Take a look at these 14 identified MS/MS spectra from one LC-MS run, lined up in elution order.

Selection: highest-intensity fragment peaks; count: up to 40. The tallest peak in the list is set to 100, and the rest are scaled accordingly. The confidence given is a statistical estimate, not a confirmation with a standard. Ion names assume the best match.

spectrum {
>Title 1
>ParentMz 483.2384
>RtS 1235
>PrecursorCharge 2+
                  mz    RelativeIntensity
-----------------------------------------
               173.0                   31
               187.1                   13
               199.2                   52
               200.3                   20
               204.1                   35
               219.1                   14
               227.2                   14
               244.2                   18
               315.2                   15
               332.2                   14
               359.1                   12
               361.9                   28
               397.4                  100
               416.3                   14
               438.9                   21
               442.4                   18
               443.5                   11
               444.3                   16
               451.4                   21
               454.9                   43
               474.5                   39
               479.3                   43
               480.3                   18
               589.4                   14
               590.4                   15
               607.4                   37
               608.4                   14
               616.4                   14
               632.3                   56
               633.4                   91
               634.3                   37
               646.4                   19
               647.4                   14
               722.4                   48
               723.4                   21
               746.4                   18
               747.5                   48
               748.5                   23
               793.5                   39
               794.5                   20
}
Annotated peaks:
y2 204.1
y3 332.2
y4 479.3
y5 607.4
y6 722.4
y6²⁺ 361.9
y7 793.5
y7²⁺ 397.4
y8²⁺ 454.9
b2 173.0
b3 244.2
b4 359.1
y2-NH3 187.1
y3-NH3 315.2
y5-H2O 589.4
y5-NH3 590.4
b6-H2O 616.4
precursor-H2O²⁺ 474.5
y4 M+1 480.3
y5 M+1 608.4
y6 M+1 723.4
y7 M+1 794.5
Candidate: GDADKFQGK
Reliability: secure
Molecular formula: C41H64N12O15 | Calculated monoisotopic mass: 964.4614 Da | Precursor error: +0.9 ppm

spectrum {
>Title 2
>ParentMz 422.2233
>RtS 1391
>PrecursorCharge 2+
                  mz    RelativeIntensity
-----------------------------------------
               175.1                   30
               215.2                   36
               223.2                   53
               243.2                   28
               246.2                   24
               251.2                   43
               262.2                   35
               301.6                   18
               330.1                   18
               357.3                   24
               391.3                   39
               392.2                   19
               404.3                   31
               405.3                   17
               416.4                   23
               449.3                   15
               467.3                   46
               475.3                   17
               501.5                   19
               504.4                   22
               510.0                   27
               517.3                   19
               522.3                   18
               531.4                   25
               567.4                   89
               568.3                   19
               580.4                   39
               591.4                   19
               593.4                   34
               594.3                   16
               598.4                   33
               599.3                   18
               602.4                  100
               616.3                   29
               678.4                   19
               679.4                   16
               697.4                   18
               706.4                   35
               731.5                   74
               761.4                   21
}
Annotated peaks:
y2 246.2
y5 593.4
y6 706.4
b2 251.2
b4 467.3
b5 598.4
b6 697.4
b4-H2O 449.3
a2 223.2
y5 M+1 594.3
Candidate: HIESMVK
Reliability: probable
Molecular formula: C36H62N10O11S | Calculated monoisotopic mass: 842.4320 Da | Precursor error: +0.0 ppm

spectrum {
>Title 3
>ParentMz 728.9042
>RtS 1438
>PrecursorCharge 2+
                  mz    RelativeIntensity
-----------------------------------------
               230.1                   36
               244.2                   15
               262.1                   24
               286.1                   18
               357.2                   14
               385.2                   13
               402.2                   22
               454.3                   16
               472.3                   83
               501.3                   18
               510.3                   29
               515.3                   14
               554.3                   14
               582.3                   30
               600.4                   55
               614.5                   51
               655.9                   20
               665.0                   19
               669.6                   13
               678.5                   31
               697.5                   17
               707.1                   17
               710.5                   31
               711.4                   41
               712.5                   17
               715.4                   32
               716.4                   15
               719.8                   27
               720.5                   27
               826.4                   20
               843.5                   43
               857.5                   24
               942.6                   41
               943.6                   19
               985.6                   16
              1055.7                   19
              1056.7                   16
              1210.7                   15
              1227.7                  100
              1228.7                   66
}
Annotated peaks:
y2 262.1
y4 472.3
y5 600.4
y6 715.4
y7 843.5
y8 942.6
y9 1055.7
y11 1227.7
y12²⁺ 678.5
b2 230.1
b4 402.2
b5 515.3
b8 857.5
b9 985.6
b12²⁺ 655.9
y2-H2O 244.2
y3-H2O 357.2
y4-H2O 454.3
y5-H2O 582.3
y6-H2O 697.5
y7-NH3 826.4
y11-NH3 1210.7
y12-H2O²⁺ 669.6
b4-NH3 385.2
y11²⁺ or b6 614.5
precursor-H2O²⁺ 719.8
y6 M+1 716.4
y8 M+1 943.6
y9 M+1 1056.7
y11 M+1 1228.7
Candidate: TKGDLVQDKPLDK
Reliability: secure
Molecular formula: C63H109N17O22 | Calculated monoisotopic mass: 1455.7933 Da | Precursor error: +0.4 ppm

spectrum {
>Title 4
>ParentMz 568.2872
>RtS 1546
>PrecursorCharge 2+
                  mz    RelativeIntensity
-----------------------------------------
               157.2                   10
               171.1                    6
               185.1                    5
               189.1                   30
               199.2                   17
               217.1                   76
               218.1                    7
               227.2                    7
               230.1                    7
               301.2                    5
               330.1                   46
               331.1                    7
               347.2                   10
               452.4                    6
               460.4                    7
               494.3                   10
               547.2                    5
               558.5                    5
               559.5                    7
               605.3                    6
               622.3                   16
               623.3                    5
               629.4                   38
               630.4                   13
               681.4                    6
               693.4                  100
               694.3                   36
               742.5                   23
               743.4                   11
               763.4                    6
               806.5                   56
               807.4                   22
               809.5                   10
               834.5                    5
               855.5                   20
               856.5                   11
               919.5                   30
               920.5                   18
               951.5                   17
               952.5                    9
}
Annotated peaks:
y4 494.3
y5 622.3
y6 693.4
y7 806.5
y8 919.5
y8²⁺ 460.4
b2 217.1
b3 330.1
y5-NH3 605.3
b2-H2O 199.2
a2 189.1
y3 or y6²⁺ 347.2
precursor-H2O²⁺ 559.5
y5 M+1 623.3
y6 M+1 694.3
y7 M+1 807.4
y8 M+1 920.5
Candidate: SELIAQM(+15.99)AEK
Reliability: secure
Molecular formula: C47H82N12O18S | Calculated monoisotopic mass: 1134.5591 Da | Precursor error: +0.7 ppm

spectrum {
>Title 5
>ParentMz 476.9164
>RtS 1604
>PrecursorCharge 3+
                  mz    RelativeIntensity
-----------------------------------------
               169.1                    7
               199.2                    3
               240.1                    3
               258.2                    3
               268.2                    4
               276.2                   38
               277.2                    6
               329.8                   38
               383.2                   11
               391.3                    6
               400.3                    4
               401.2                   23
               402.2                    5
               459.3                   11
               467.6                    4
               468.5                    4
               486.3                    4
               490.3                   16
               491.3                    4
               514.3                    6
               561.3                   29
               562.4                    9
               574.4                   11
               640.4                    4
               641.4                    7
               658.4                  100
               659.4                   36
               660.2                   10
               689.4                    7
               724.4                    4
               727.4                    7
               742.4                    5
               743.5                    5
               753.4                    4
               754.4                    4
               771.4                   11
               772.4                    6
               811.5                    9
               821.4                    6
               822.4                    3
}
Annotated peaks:
y2 276.2
y3 391.3
y4 490.3
y5 561.3
y6 658.4
b2-H2O 240.1
b6²⁺ or y6²⁺ 329.8
b7 or y7 771.4
y4 M+1 491.3
y5 M+1 562.4
y6 M+1 659.4
Candidate: KEPSTDIPAVDTR
Reliability: secure
Molecular formula: C60H101N17O23 | Calculated monoisotopic mass: 1427.7256 Da | Precursor error: +1.2 ppm

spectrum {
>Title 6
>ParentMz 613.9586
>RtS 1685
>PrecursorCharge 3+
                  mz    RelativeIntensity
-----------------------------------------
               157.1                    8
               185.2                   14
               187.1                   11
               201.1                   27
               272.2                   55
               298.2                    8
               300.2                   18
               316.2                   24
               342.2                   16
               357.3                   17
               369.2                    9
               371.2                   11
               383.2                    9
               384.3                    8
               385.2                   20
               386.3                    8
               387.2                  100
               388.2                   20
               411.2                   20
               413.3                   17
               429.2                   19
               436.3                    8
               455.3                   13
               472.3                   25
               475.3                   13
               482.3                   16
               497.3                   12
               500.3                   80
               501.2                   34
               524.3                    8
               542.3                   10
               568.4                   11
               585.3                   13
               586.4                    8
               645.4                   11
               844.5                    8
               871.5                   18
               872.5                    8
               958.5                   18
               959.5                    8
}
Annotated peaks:
y4 475.3
y6 645.4
y8 871.5
y8²⁺ 436.3
y9 958.5
y1-H2O 157.1
b5-NH3 500.3
a4 342.2
b5-NH3 M+1 501.2
y8 M+1 872.5
y9 M+1 959.5
Candidate: NPASFEHVSPEAVGNER
Reliability: probable
Molecular formula: C78H118N24O28 | Calculated monoisotopic mass: 1838.8547 Da | Precursor error: -0.4 ppm

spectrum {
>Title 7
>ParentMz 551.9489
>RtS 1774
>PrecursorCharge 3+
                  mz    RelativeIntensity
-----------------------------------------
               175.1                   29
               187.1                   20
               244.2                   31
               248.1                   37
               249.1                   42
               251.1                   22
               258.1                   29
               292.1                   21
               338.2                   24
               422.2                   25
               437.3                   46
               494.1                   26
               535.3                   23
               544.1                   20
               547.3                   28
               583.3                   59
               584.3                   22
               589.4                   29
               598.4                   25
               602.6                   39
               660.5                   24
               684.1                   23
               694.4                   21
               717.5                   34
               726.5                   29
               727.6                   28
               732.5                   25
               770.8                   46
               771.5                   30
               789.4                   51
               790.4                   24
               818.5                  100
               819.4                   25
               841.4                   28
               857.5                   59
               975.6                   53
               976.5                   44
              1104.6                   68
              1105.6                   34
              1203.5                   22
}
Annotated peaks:
y1 175.1
y4 547.3
y5 660.5
y6 789.4
y8 975.6
y9 1104.6
y10 1203.5
y10²⁺ 602.6
y11²⁺ 684.1
y13²⁺ 770.8
y6 M+1 790.4
y9 M+1 1105.6
Candidate: ISSYVESVEIDEKR
Reliability: secure
Molecular formula: C71H116N18O27 | Calculated monoisotopic mass: 1652.8257 Da | Precursor error: -0.5 ppm

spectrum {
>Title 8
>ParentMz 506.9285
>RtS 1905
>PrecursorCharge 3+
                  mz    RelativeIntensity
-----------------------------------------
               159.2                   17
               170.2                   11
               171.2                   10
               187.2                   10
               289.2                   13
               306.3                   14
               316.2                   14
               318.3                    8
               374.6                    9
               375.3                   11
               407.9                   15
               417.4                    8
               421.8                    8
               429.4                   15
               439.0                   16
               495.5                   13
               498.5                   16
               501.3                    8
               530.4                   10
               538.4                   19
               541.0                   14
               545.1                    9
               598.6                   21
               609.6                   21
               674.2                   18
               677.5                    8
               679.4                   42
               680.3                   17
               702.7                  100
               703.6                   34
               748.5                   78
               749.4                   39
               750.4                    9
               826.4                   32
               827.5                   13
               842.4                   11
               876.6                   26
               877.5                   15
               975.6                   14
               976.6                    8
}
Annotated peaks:
y3 318.3
y4 417.4
y5 530.4
y6 677.5
y7²⁺ 407.9
y9²⁺ 541.0
y10²⁺ 598.6
b7 842.4
b7²⁺ 421.8
b8²⁺ 495.5
y2-NH3 187.2
precursor-H2O³⁺ 501.3
Candidate: (-17.03)-QLVDHEHFLVNGK
Reliability: secure
Molecular formula: C69H103N19O20 | Calculated monoisotopic mass: 1517.7627 Da | Precursor error: +0.7 ppm

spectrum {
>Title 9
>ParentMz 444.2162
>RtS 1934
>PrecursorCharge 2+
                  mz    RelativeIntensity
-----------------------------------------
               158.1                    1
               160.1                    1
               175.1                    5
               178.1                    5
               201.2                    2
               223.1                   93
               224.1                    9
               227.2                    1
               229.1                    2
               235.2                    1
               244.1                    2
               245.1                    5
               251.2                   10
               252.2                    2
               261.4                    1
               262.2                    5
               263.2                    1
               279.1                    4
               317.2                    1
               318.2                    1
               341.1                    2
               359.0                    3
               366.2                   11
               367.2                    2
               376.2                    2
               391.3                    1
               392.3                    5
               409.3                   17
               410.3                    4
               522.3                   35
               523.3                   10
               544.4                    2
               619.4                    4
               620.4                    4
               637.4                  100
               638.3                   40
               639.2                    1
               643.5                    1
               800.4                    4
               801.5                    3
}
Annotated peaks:
y1 175.1
y2 262.2
y3 409.3
y4 522.3
y5 637.4
y6 800.4
b2 251.2
b3 366.2
y2-NH3 245.1
y5-H2O 619.4
y5-NH3 620.4
a2 223.1
b3 M+1 367.2
y3 M+1 410.3
y4 M+1 523.3
y5 M+1 638.3
y6 M+1 801.5
Candidate: SYDLFSR
Reliability: secure
Molecular formula: C40H58N10O13 | Calculated monoisotopic mass: 886.4185 Da | Precursor error: -0.7 ppm

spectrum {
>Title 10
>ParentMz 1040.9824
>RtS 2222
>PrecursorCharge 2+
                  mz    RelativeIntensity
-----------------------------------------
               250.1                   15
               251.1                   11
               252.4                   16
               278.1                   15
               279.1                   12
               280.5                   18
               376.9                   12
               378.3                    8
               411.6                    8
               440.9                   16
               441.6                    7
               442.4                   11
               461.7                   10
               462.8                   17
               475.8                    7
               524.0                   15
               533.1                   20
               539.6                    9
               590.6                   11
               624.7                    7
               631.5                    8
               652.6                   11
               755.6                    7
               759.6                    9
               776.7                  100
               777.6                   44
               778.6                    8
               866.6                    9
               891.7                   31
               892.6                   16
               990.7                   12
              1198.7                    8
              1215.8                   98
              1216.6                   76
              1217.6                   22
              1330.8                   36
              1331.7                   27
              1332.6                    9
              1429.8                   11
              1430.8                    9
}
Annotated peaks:
y7 776.7
y8 891.7
y9 990.7
y11 1215.8
y12 1330.8
y13 1429.8
b5 652.6
b7 866.6
y7-NH3 759.6
y11-NH3 1198.7
a5 624.7
y7 M+1 777.6
y8 M+1 892.6
y12 M+1 1331.7
y13 M+1 1430.8
Candidate: LYMDEVDPQVDPFAAENK
Reliability: probable
Molecular formula: C92H137N21O32S | Calculated monoisotopic mass: 2079.9459 Da | Precursor error: +2.1 ppm

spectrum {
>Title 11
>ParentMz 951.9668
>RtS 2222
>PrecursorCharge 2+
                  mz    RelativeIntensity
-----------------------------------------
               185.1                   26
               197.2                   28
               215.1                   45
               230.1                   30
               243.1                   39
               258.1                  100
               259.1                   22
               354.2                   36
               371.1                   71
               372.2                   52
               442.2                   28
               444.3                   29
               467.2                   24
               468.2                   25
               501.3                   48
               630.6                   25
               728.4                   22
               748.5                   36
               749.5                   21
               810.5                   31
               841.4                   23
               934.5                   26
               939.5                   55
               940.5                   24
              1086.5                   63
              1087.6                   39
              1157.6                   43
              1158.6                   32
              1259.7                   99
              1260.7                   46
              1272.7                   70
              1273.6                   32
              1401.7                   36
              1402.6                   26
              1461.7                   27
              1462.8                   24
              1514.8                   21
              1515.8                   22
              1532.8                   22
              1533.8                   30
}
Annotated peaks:
y11 1259.7
y11²⁺ 630.6
y13 1461.7
y14 1532.8
b2 258.1
b3 371.1
b4 442.2
y14-H2O 1514.8
a2 230.1
a5 501.3
y11 M+1 1260.7
y13 M+1 1462.8
Candidate: AWLASDPSAEQLQEVMK
Reliability: probable
Molecular formula: C83H131N21O28S | Calculated monoisotopic mass: 1901.9193 Da | Precursor error: -0.1 ppm

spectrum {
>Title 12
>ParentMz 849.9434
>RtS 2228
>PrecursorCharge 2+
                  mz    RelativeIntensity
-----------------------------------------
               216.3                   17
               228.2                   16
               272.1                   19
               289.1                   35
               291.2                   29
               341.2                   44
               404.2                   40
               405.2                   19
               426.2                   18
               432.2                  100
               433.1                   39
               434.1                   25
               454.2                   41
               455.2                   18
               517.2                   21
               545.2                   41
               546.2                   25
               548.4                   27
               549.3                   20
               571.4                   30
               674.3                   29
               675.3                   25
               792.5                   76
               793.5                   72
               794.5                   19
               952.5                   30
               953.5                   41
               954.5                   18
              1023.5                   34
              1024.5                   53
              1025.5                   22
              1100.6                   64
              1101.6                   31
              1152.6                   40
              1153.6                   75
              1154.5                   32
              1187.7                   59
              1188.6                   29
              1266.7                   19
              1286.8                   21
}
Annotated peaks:
y5 571.4
y10 1100.6
y11 1187.7
y12 1286.8
b2 228.2
y10 M+1 1101.6
y11 M+1 1188.6
Candidate: NLGQVSPGDFIPVAER
Reliability: probable
Molecular formula: C75H119N21O24 | Calculated monoisotopic mass: 1697.8737 Da | Precursor error: -0.8 ppm

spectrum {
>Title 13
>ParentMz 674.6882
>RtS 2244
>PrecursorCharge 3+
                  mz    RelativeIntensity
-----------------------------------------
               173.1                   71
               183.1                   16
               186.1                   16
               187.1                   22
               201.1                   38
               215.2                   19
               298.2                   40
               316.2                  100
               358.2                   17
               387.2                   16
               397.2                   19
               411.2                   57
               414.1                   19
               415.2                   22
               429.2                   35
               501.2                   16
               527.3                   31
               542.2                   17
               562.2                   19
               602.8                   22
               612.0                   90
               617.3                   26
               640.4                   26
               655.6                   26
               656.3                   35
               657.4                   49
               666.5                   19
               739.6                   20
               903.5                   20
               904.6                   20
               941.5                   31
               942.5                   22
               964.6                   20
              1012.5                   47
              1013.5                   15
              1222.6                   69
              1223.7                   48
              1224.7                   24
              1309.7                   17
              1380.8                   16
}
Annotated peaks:
y5 527.3
y6 640.4
y9 941.5
y10 1012.5
y12 1222.6
y12²⁺ 612.0
y13 1309.7
y13²⁺ 655.6
y14 1380.8
b2 201.1
b3 316.2
b4 415.2
b2-H2O 183.1
b3-H2O 298.2
b4-H2O 397.2
a2 173.1
a4 387.2
y9 M+1 942.5
y10 M+1 1013.5
y12 M+1 1223.7
Candidate: SLDVLNASPLASDVIHAGDK
Reliability: secure
Molecular formula: C87H144N24O31 | Calculated monoisotopic mass: 2021.0429 Da | Precursor error: -0.1 ppm

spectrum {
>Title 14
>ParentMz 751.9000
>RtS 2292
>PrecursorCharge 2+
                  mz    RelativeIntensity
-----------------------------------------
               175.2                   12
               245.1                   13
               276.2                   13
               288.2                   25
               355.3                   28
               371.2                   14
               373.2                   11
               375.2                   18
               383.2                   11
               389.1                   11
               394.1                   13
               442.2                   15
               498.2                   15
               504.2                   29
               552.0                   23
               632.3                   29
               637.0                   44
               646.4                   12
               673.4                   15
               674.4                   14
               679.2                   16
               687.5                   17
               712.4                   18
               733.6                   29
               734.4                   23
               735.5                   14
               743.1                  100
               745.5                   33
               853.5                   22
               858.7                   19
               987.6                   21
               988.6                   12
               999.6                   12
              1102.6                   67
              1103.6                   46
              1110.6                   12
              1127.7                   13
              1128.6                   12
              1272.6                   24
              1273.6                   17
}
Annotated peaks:
y2 276.2
y3 375.2
y4 504.2
y5 632.3
y6 745.5
y7 858.7
y8 987.6
y9 1102.6
y9²⁺ 552.0
y11 1272.6
y11²⁺ 637.0
y12²⁺ 687.5
b3 288.2
b9 999.6
b4-H2O 383.2
b5-H2O 498.2
b8-H2O 853.5
b10-H2O 1110.6
a4 or y6²⁺ 373.2
precursor-H2O²⁺ 743.1
y8 M+1 988.6
y9 M+1 1103.6
y11 M+1 1273.6
Candidate: ETGIDELIKEVEK
Reliability: secure
Molecular formula: C65H111N15O25 | Calculated monoisotopic mass: 1501.7876 Da | Precursor error: -1.4 ppm

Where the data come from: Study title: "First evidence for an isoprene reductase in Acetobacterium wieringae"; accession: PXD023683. Experimental condition: organism: enrichment culture (Acetobacterium wieringae and Comamonas sp.); material: cells; medium: H2/bicarbonate minimal medium; treatment: no isoprene; time: 10 days. Proteins were cut into peptides with trypsin. The spectra come from Orbitrap Fusion Lumos, and fragmentation was by HCD. MS2 resolution: low (0.5 m/z tolerance).